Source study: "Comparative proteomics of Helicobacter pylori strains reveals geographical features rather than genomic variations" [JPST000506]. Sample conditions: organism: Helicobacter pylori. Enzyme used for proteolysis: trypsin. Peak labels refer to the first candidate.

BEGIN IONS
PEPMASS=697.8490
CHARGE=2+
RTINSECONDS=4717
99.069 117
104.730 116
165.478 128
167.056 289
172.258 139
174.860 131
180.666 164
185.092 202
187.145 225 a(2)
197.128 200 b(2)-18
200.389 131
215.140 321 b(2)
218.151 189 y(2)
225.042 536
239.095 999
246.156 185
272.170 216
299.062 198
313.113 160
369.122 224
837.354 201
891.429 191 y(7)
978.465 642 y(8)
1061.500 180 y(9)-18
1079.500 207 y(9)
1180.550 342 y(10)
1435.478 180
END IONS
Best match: ITTTSNTTYH(cam)AK, 0.35
Measured neutral mass: 1393.683 Da